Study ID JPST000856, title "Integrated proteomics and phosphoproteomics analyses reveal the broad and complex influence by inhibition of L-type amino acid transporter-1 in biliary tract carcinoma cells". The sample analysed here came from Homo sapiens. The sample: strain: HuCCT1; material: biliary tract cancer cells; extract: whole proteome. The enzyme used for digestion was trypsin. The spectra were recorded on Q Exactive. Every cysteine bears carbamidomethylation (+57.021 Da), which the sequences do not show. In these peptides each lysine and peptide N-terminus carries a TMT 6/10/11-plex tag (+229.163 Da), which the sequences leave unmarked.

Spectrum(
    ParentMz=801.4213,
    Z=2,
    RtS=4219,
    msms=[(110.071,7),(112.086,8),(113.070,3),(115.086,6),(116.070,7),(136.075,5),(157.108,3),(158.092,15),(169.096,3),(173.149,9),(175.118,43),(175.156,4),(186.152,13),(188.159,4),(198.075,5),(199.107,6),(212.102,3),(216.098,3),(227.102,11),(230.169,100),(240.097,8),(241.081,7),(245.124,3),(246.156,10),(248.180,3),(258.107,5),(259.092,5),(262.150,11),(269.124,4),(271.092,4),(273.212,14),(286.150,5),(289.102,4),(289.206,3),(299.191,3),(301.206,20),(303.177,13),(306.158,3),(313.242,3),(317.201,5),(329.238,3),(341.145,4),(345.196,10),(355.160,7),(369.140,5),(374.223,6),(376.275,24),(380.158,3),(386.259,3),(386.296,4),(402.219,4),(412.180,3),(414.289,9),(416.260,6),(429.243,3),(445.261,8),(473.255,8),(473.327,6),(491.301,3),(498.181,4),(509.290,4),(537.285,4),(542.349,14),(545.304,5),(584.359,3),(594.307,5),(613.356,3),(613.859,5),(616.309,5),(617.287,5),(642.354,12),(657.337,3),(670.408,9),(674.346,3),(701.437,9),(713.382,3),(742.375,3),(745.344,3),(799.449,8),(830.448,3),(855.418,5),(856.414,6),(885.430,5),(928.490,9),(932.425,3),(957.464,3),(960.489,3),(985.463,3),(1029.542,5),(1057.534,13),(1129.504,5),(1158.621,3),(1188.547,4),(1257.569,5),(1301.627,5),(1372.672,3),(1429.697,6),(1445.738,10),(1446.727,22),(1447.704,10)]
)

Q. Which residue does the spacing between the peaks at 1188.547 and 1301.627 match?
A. A difference of 113.080 is observed; it matches leucine or isoleucine (L/I), residue mass 113.084.

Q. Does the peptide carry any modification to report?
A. Yes, namely deamidation on Q6.

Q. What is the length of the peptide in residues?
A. It has 11 residues.

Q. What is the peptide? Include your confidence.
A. ALQQEQ(+0.98)EIEQR, secure

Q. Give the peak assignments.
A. imm. R-NH3 at 112.086 | y(1)-H2O at 157.108 | y(1)-NH3 at 158.092 | y(1) at 175.118 | cleaved tag at 230.169 | a(1) at 273.212 | y(2)-NH3 at 286.150 | b(1) at 301.206 | y(2) at 303.177 | a(2) at 386.296 | b(2) at 414.289 | b(3) at 542.349 | y(4) at 545.304 | b(4) at 670.408 | y(5) at 674.346 | b(5) at 799.449 | b(6) at 928.490 | y(7) at 932.425 | a(7) at 1029.542 | b(7) at 1057.534 | y(9) at 1188.547 | y(10) at 1301.627

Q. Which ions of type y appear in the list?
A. y1, y2, y4, y5, y7, y9 and y10.